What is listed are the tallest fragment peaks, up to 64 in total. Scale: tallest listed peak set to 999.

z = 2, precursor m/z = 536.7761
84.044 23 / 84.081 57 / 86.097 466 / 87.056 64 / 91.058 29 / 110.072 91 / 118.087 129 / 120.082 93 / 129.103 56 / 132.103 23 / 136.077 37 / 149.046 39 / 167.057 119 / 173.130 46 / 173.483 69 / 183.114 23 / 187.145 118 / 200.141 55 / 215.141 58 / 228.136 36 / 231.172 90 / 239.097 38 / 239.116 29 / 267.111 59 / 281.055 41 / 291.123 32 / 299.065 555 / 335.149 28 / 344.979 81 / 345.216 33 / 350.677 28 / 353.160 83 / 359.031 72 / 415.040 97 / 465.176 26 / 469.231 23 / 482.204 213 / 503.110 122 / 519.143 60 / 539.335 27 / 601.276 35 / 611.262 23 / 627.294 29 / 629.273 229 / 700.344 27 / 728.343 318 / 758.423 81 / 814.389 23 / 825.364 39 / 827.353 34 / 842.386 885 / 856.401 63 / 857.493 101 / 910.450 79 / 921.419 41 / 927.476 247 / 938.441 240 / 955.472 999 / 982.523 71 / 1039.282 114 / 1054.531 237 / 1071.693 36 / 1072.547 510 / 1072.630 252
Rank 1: NTHEFVNLV (0.99)
Calculated mass: 1071.5349 Da
Precursor mass error: +2.6 ppm
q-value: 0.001
Source protein: Vacuolar protein sorting-associated protein 26A (VPS26A, O75436)
Position in protein: 84-92
Organism: Homo sapiens
Stretches of unproven order: N1-H3
Peak identities: 118.087 (y1+); 231.172 (y2+); 345.216 (y3+); 353.160 (b3+); 482.204 (b4+); 629.273 (b5+); 728.343 (b6+); 842.386 (b7+); 955.472 (b8+); 335.149 (b3-H2O+); 465.176 (b4-NH3+); 611.262 (b5-H2O+); 825.364 (b7-NH3+); 938.441 (b8-NH3+); 469.231 (b8-H2O++); 87.056 (a1+); 601.276 (a5+); 700.344 (a6+); 814.389 (a7+); 927.476 (a8+); 1072.547 (p+); 200.141 (internal-NL-CO); 228.136 (internal-NL); 239.116 (internal-TH); 267.111 (internal-HE); 84.044 (imm E-H2O); 86.097 (imm L/I); 110.072 (imm H); 120.082 (imm F)

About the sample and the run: The specimen is from Homo sapiens. Experimental condition: run type: fraction series; strain: SK-N-MC expressing HLA-A*02:01; material: cells; health: Ewing sarcoma; treatment: untreated; extract: HLA class I peptides (bb7.2 immunoprecipitation); fraction: 3. Measurement was carried out with no protease digestion. The peptides were measured on Orbitrap Fusion.